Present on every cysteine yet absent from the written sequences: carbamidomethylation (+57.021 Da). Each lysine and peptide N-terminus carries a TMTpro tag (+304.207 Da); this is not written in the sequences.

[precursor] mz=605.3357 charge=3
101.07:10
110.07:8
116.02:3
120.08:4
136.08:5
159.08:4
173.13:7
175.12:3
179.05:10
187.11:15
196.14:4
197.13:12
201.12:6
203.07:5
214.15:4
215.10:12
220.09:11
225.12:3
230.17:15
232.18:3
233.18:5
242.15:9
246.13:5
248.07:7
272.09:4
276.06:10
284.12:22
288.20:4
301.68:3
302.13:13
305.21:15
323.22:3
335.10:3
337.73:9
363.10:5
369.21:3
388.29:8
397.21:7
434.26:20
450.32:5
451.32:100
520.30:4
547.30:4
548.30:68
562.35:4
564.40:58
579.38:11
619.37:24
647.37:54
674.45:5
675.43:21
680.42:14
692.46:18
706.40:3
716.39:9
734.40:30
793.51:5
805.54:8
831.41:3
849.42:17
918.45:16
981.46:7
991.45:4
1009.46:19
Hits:
- ENVSN[Deamidated]CIQLK 99%
Molecular formula: C65[13C]14H134N16[15N]4O25S
Error: -2.6 ppm
Matched intensity: 72%
Bond coverage: 9 of 9
Protein match: Malignant T-cell-amplified sequence 1 (MCTS1, Q9ULC4)
Position in protein: 9-18
Residues the ladder does not order: none
Matched peaks:
101.07:10 (Imm-Q)
110.07:8 (unknown)
116.02:3 (unknown)
120.08:4 (unknown)
136.08:5 (unknown)
159.08:4 (unknown)
173.13:7 (unknown)
175.12:3 (unknown)
179.05:10 (unknown)
187.11:15 (int VS)
196.14:4 (unknown)
197.13:12 (unknown)
201.12:6 (unknown)
203.07:5 (int SN[Deamidated])
214.15:4 (int IQ-CO)
215.10:12 (unknown)
220.09:11 (unknown)
225.12:3 (unknown)
230.17:15 (unknown)
232.18:3 (unknown)
233.18:5 (unknown)
242.15:9 (int IQ)
246.13:5 (unknown)
248.07:7 (int N[Deamidated]C-CO)
272.09:4 (unknown)
276.06:10 (int N[Deamidated]C)
284.12:22 (int VSN[Deamidated]-H2O)
288.20:4 (unknown)
301.68:3 (unknown)
302.13:13 (int VSN[Deamidated])
305.21:15 (whole tag)
323.22:3 (unknown)
335.10:3 (unknown)
337.73:9 (unknown)
363.10:5 (int SN[Deamidated]C)
369.21:3 (unknown)
388.29:8 (unknown)
397.21:7 (unknown)
434.26:20 (b(1))
450.32:5 (unknown)
451.32:100 (y(1))
520.30:4 (a(2))
547.30:4 (unknown)
548.30:68 (b(2))
562.35:4 (unknown)
564.40:58 (y(2))
579.38:11 (unknown)
619.37:24 (a(3))
647.37:54 (b(3))
674.45:5 (y(3)-H2O)
675.43:21 (y(3)-NH3)
680.42:14 (unknown)
692.46:18 (y(3))
706.40:3 (a(4))
716.39:9 (b(4)-H2O)
734.40:30 (b(4))
793.51:5 (unknown)
805.54:8 (y(4))
831.41:3 (b(5)-H2O)
849.42:17 (b(5))
918.45:16 (unknown)
981.46:7 (a(6))
991.45:4 (b(6)-H2O)
1009.46:19 (b(6))

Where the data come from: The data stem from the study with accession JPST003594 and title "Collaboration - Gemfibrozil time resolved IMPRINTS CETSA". Organism(s): Homo sapiens. Sample conditions: strain: PC3; fraction: 7. Digestion: trypsin. How were the spectra acquired? On Q Exactive, using HCD.